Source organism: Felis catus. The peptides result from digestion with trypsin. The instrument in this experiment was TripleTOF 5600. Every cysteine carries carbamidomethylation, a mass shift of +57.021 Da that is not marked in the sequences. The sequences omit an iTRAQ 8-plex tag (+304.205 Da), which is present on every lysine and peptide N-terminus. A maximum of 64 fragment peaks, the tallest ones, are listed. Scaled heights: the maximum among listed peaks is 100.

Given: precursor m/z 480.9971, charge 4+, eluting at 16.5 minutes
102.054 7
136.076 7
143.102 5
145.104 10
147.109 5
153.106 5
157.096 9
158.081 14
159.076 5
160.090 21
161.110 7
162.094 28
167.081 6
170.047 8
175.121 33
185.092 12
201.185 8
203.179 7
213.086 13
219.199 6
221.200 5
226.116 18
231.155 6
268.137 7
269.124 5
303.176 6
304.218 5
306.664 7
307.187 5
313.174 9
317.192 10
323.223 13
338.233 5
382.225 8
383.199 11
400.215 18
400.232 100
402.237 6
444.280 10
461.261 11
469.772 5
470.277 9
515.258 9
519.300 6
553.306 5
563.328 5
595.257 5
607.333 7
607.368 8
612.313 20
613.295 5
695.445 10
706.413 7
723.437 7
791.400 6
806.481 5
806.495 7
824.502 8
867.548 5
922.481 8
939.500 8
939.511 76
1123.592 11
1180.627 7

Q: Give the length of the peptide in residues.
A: It has 14 residues.

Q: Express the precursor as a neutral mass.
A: Applying (m/z − 1.00728) × 4 yields 1919.959 Da.

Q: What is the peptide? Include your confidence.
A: RYVTDPSGEPDPQR
How sure: 99%
Also possible: n/a

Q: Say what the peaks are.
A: 175.121 (y1), 303.176 (y2), 400.232 (y3), 515.258 (y4), 612.313 (y5), 306.664 (y5++), 723.437 (b3), 824.502 (b4), 939.511 (b5), 1123.592 (b7), 1180.627 (b8), 383.199 (y3-NH3), 706.413 (b3-NH3), 806.481 (b4-H2O), 922.481 (b5-NH3), 461.261 (b5-H2O++), 553.306 (b7-H2O++), 695.445 (a3), 157.096 (int PS-CO), 167.081 (int PS-H2O), 185.092 (int PS), 213.086 (int DP), 102.054 (Imm-E), 136.076 (Imm-Y)

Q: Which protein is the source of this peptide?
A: NADH dehydrogenase [ubiquinone] 1 beta subcomplex subunit 7 (NDUFB7, A0ABI8AS26), residues 8 to 21.

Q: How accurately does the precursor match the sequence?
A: theoretical_mz=480.9984; error=-2.7 ppm.

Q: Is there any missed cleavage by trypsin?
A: After R1; 1 in total.